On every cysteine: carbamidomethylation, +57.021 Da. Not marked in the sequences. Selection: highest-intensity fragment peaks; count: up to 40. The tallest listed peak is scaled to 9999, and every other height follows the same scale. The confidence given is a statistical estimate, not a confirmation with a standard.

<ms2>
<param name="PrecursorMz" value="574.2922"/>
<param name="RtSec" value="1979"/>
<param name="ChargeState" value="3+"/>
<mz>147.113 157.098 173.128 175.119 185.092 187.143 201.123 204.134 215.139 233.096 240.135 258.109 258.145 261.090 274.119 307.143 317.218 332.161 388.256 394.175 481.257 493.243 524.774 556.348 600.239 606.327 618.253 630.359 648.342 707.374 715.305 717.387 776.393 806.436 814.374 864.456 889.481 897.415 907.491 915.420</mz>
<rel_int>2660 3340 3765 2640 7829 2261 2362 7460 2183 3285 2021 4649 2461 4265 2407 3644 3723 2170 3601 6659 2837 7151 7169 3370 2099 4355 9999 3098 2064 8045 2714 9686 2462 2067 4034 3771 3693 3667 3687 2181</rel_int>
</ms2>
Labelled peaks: [(147.113, "y1 +K"), (307.143, "y2 +C"), (394.175, "y3 +S"), (493.243, "y4 +V"), (606.327, "y5 +L"), (707.374, "y6 +T"), (806.436, "y7 +V"), (907.491, "y8 +T"), (618.253, "b5"), (715.305, "b6 +P"), (814.374, "b7 +V"), (915.420, "b8 +T"), (889.481, "y8-H2O"), (600.239, "b5-H2O"), (897.415, "b8-H2O"), (173.128, "internal VT-CO"), (187.143, "internal TL-CO"), (201.123, "internal VT"), (215.139, "internal TL")]
Best match: KDQMDPVTVTLVSCK, 0.99
Calculated monoisotopic mass: 1719.8535 Da | Mass error: +0.7 ppm | Explained intensity: 48% | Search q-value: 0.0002 | Species: Bos taurus | Neutral mass: 1719.855 Da | Residues whose order the peaks leave open: K1-D5

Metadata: Organism(s): Bos taurus. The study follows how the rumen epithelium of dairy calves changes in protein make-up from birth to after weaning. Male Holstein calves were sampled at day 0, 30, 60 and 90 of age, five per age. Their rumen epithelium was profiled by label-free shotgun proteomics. Recorded for this sample: strain: Holstein; material: rumen epithelium. Protein cleavage by trypsin. Fragmentation was carried out by HCD, with Q Exactive HF as the instrument.